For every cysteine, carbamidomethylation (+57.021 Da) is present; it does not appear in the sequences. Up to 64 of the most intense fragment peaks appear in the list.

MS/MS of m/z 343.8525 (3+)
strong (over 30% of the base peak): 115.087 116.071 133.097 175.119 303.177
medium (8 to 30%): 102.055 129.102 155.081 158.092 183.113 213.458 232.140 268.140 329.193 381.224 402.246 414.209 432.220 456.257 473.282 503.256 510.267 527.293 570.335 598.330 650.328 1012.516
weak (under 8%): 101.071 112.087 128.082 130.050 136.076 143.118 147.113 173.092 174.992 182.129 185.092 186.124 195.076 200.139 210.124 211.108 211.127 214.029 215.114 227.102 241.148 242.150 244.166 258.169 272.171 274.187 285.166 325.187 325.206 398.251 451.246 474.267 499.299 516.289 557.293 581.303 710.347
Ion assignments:
101.071 → a1
102.055 → Imm-E
112.087 → Imm-R-NH3
158.092 → y1-NH3
175.119 → y1
215.114 → y2-NH3
232.140 → y2
268.140 → b2-NH3
285.166 → b2
303.177 → y3
381.224 → b3-NH3
398.251 → b3
414.209 → y4-H2O
432.220 → y4
451.246 → y8^2
499.299 → a4
503.256 → y5
510.267 → b4-NH3
527.293 → b4
570.335 → a5
581.303 → b5-NH3
598.330 → b5
710.347 → b6-NH3
Interpretation: QRLEAEAGR, probability 0.99
Mods: none
Calculated monoisotopic mass: 1028.5363 Da
Protein's organism: Homo sapiens
Observed mass: 1028.536 Da
Stretches of unproven order: none

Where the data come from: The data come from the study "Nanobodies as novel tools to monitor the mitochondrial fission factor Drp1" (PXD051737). The material is from Homo sapiens. The sample: strain: U2OS; material: cell lysate pull-down (bound fraction); extract: nanotrap immunoprecipitation. enzyme=trypsin. The instrument in this experiment was Q Exactive HF. Peaks come from MaxQuant's processed lists, in which most multiply charged fragments are given as 1+.